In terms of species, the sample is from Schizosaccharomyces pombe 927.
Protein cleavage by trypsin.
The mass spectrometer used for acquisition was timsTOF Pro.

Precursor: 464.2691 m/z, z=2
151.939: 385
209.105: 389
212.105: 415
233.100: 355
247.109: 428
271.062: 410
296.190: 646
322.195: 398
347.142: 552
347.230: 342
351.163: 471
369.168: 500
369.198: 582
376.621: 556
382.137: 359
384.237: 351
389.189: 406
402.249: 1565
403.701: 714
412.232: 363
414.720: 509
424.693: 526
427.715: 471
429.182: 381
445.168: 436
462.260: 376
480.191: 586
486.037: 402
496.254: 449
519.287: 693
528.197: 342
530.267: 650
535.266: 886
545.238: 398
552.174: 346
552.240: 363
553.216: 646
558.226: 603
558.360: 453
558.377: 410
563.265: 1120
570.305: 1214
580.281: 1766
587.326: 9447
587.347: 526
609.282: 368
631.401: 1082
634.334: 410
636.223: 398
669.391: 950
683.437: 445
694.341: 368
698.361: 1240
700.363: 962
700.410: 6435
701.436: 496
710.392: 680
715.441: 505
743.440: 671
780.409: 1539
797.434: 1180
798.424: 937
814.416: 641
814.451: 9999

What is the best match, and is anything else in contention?
INIGQLNR
Estimated confidence: good, 95%

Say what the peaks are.
402.249,y3+
587.326,y5+
700.410,y6+
814.451,y7+
384.237,y3-H2O+
570.305,y5-NH3+
797.434,y7-NH3+